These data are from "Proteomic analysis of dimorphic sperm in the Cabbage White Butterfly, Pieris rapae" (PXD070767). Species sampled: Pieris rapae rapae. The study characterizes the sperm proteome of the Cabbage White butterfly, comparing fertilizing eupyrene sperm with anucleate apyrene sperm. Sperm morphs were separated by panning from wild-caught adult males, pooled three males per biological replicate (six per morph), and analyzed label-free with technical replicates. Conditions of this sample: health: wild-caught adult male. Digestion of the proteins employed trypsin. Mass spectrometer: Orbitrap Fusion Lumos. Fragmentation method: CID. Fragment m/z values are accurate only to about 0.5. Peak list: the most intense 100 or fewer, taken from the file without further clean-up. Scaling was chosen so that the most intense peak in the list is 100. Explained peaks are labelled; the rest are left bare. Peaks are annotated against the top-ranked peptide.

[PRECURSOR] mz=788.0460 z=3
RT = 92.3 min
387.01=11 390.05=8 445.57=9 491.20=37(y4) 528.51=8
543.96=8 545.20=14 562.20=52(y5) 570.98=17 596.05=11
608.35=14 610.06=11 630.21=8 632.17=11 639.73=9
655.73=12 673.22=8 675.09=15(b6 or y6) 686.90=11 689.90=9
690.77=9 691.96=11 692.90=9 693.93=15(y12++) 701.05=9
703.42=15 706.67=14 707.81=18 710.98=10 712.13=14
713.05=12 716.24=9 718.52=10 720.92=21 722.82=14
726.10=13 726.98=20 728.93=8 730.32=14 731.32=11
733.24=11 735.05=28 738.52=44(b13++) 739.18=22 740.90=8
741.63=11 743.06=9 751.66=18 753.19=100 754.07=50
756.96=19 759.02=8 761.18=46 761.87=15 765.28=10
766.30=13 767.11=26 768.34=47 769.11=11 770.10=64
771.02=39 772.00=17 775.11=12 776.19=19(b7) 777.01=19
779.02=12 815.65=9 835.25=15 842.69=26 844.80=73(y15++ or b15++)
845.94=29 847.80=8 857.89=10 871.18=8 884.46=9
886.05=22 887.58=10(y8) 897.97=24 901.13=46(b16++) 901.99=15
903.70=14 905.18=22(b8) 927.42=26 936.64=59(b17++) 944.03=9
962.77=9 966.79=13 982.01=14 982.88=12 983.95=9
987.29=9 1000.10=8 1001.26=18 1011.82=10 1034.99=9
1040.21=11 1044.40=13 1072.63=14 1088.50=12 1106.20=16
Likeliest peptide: SLGC[Carbamidomethyl]C[Carbamidomethyl]PTEAEIQEVILATENK
Conf.: 0.90
Modifications: carbamidomethylation on C4 and carbamidomethylation on C5 | Matched intensity: 21% | Bond coverage: 6 of 20 | Precursor neutral mass: 2361.116 Da | Order not fixed by the main ion series: S1-T7, E10-E13, V14-L16, T18-K21